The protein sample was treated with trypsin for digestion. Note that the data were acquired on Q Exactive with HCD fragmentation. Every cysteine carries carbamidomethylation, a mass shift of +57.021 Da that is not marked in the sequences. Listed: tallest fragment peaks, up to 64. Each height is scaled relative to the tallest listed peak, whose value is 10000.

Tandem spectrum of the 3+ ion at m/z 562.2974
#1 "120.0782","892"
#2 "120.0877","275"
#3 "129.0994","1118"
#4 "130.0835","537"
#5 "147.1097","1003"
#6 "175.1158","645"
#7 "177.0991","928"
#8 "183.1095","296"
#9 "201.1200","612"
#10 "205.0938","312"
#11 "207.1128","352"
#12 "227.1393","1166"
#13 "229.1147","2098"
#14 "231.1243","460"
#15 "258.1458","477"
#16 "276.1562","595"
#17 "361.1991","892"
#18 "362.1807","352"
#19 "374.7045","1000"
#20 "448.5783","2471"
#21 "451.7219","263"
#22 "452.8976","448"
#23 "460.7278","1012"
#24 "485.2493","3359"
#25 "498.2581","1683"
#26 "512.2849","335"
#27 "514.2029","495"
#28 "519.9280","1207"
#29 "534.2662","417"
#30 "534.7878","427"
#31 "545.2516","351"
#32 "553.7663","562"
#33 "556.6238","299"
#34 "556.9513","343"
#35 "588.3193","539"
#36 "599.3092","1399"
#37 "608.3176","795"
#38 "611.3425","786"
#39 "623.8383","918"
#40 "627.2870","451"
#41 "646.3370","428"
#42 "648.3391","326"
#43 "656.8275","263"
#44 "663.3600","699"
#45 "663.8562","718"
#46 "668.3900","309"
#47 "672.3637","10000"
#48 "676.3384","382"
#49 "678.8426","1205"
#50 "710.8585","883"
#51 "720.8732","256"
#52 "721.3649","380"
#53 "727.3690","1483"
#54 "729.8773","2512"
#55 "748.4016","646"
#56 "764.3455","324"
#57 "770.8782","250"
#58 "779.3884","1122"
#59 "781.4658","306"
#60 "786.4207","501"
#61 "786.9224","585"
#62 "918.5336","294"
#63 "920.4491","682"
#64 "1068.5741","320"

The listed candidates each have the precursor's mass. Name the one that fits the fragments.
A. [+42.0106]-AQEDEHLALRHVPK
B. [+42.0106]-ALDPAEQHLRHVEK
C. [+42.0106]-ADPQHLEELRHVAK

B, sequence [+42.0106]-ALDPAEQHLRHVEK. The counts of b and y ions that match are 2 for A, 11 for B and 1 for C.

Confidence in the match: very high, 99%
Annotation:
mz,ion
276.1562,y2
512.2849,y4
668.3900,y5
781.4658,y6
918.5336,y7
588.3193,y9²⁺
623.8383,y10²⁺
672.3637,y11²⁺
448.5783,y11³⁺
729.8773,y12²⁺
786.4207,y13²⁺
227.1393,b2
258.1458,y2-H2O
663.3600,y11-H2O²⁺
663.8562,y11-NH3²⁺
720.8732,y12-H2O²⁺
721.3649,y12-NH3²⁺
556.6238,prec-NH3³⁺
676.3384,PAEQHL internal
786.9224,y13²⁺ isotope